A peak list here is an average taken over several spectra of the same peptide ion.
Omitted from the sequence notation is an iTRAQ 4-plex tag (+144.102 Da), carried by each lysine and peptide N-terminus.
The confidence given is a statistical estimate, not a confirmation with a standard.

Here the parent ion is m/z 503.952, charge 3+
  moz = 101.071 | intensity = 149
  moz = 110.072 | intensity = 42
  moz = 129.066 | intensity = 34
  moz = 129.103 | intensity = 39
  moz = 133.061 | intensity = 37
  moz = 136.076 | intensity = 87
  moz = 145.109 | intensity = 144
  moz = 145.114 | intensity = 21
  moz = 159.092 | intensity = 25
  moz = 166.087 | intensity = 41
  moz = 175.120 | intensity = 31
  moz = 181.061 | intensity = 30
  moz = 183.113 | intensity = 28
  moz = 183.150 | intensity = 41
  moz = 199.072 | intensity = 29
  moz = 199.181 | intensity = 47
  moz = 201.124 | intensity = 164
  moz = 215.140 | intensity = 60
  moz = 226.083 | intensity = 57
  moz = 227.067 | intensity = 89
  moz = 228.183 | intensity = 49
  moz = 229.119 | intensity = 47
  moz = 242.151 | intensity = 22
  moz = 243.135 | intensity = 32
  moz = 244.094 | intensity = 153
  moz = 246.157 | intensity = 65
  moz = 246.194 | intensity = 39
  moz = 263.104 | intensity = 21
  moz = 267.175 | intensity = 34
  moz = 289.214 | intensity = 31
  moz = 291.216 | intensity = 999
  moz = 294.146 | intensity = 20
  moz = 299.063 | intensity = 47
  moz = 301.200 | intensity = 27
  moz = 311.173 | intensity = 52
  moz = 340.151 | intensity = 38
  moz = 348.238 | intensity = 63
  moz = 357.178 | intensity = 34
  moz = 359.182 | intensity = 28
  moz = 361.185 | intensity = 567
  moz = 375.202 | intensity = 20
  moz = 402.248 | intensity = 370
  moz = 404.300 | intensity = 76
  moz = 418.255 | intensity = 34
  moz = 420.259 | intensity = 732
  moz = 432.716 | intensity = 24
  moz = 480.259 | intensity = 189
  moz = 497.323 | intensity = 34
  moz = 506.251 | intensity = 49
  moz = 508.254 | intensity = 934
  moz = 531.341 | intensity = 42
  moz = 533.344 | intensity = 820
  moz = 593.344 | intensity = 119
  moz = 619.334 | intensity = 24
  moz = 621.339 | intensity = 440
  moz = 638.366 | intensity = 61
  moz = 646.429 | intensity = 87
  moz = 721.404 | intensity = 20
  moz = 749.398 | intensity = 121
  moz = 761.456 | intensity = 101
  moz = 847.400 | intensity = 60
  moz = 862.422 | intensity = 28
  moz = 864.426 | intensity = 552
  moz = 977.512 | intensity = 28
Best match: TDFLQDILEK
Reliability: secure
Lower-ranked matches: none
Modified residues: only the fixed ones | Theoretical neutral mass: 1508.8330 Da | Share of listed intensity explained: 83% | Residues whose order the peaks leave open: none
Peak assignments: 101.071 = imm Q, 145.109 = intact tag, 201.124 = internal-DI-28, 215.140 = internal-LE-28, 229.119 = internal-DI, 242.151 = internal-LQ, 243.135 = internal-LE, 244.094 = internal-QD, 246.157 = b1, 263.104 = internal-DF, 267.175 = y3(2+), 291.216 = y1, 357.178 = internal-LQD, 361.185 = b2, 402.248 = y2-18, 420.259 = y2, 480.259 = a3, 508.254 = b3, 533.344 = y3, 593.344 = a4, 621.339 = b4, 646.429 = y4, 721.404 = a5, 749.398 = b5, 761.456 = y5, 847.400 = b6-17, 864.426 = b6, 977.512 = b7

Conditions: The analysed material came from Plasmodium falciparum. Peptides were fragmented with HCD.